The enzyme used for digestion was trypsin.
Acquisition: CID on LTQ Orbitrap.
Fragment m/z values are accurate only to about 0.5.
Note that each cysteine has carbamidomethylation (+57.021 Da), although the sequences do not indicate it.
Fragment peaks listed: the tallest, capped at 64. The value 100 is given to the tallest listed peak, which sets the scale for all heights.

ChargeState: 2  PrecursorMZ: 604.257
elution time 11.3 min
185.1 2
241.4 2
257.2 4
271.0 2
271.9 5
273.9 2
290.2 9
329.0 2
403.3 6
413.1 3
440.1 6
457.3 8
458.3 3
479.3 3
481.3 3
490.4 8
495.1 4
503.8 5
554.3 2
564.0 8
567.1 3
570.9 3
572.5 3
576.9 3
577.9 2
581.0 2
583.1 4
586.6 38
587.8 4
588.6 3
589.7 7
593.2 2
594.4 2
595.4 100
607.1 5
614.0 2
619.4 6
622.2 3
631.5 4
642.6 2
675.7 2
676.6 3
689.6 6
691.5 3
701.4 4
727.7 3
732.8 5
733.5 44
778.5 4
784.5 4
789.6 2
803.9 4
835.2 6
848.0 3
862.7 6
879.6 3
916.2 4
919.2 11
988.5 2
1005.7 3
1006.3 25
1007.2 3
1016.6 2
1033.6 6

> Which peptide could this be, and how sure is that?
1) SNSGEGGESIDR (confidence 0.90)

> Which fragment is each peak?
y(2) 290.2
y(3) 403.3
y(4) 490.4
y(5) 619.4
y(6) 676.6
y(7) 733.5
y(9) 919.2
y(10) 1006.3
b(11) 1033.6
y(10)-H2O 988.5
b(2)-NH3 185.1
b(5)-H2O 457.3
b(8)-NH3 701.4
b(11)-NH3 1016.6
precursor-H2O^2+ 595.4
y(10) iso1 1007.2